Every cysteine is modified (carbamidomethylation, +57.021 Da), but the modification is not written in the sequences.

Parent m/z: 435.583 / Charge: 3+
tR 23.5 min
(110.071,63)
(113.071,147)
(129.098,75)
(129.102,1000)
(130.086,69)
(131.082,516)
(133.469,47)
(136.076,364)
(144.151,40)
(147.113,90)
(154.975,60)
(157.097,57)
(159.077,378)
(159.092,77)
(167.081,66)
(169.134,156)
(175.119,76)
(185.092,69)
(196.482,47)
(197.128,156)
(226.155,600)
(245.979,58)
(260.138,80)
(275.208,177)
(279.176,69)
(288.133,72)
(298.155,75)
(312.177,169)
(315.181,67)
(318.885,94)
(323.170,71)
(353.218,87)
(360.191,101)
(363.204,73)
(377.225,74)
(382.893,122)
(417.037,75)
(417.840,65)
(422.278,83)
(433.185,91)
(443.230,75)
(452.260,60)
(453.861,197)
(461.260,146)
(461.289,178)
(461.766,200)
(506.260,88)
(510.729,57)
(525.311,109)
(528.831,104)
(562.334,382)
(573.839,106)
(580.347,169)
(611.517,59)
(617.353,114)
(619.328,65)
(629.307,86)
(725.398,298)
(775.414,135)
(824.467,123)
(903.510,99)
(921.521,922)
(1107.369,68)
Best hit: ASPKPVYTWKK
Confidence in the match: 0.99
Modifications: none
Formula: C63H97N15O15
Intensity explained: 74%
Backbone bonds with an ion: 10 of 10
Source protein: Contactin-4 (CNTN4, Q8IWV2)
Precursor neutral mass: 1303.727 Da
Ions assigned: 129.10 = y1-H2O | 130.09 = y1-NH3 | 131.08 = a2 | 136.08 = imm. Y | 147.11 = y1 | 157.10 = int. SP-CO | 159.08 = b2 | 159.09 = imm. W | 167.08 = int. SP-H2O | 169.13 = int. PV-CO | 185.09 = int. SP | 197.13 = int. PV | 226.16 = int. PK | 260.14 = int. TW-CO | 275.21 = y2 | 288.13 = int. TW | 315.18 = int. WK | 360.19 = int. PVY | 363.20 = y5^2 | 382.89 = y9^3 | 422.28 = int. PKPV | 452.26 = y7-H2O^2 | 461.26 = y7^2 | 461.29 = y3 | 525.31 = y8^2 | 562.33 = y4 | 573.84 = y9^2 | 580.35 = b6 | 617.35 = y10^2 | 725.40 = y5 | 775.41 = int. PVYTWK | 824.47 = y6 | 903.51 = y7-H2O | 921.52 = y7

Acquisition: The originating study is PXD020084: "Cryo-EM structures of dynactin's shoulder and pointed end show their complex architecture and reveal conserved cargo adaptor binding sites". Derived from Homo sapiens. Recorded for this sample: run type: fraction series; material: purified dynactin complex from brain; treatment: BS3 crosslinking; dose: 1.5 mM BS3; time: 2 hours crosslinking at 4 °C; extract: strong cation exchange crosslink enrichment; fraction: SCX fractions 22-23. The protease used was trypsin. The mass spectrometer was Orbitrap Fusion Lumos.